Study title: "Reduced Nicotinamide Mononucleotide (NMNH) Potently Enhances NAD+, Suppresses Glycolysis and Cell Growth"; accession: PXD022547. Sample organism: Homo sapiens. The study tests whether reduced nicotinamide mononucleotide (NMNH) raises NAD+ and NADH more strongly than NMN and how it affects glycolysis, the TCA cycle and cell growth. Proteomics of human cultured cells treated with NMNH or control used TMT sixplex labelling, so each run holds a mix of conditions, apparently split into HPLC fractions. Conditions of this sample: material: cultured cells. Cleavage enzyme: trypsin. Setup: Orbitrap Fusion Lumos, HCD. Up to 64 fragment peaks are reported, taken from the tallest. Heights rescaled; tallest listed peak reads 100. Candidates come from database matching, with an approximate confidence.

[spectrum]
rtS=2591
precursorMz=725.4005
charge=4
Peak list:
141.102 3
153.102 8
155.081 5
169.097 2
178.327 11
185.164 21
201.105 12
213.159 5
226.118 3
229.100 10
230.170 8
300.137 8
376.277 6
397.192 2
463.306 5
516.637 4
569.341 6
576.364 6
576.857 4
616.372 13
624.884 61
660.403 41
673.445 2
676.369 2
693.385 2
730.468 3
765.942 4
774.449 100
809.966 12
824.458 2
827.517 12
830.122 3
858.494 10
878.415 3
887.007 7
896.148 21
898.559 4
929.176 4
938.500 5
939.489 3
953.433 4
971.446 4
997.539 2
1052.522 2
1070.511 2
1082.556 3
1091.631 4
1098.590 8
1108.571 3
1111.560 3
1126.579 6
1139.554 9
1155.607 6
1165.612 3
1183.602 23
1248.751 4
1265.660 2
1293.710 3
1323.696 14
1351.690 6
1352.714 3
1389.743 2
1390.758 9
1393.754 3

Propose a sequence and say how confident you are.
IVAERPGTNSTGPAPMAPPRAPGPLSK(tmt)
Estimated confidence: 0.99

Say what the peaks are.
y_1 (376.277); y_2 (463.306); y_4 (673.445); y_5 (730.468); y_6 (827.517); y_7 (898.559); y_9^2 (576.364); y_10 (1248.751); y_10^2 (624.884); y_11^2 (660.403); y_13^2 (774.449); y_13^3 (516.637); y_14^2 (809.966); y_15^2 (858.494); y_16^2 (887.007); y_22^2 (1165.612); y_25^3 (896.148); y_26^3 (929.176); b_2 (213.159); b_5 (569.341); b_8 (824.458); b_9 (938.500); b_11 (1126.579); b_12 (1183.602); b_14 (1351.690); y_10-NH3^2 (616.372); y_13-NH3^2 (765.942); b_11-H2O (1108.571); a_2 (185.164); a_11 (1098.590); a_12 (1155.607); a_14 (1323.696); int(PA-CO) (141.102); int(PG) (155.081); int(PA) (169.097); int(PM-CO) (201.105); int(GPA) (226.118); int(PM) (229.100); int(APM) (300.137); int(PAPM) (397.192); tag ion (230.170)

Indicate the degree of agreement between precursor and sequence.
The deviation from the calculated m/z of 725.4010 is -0.7 ppm.

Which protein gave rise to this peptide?
Transcription intermediary factor 1-beta (TRIM28, Q13263), residues 408 to 434.

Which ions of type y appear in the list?
y1, y2, y4, y5, y6, y7, y9, y10, y11, y13, y14, y15, y16, y22, y25 and y26.

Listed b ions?
b2, b5, b8, b9, b11, b12 and b14.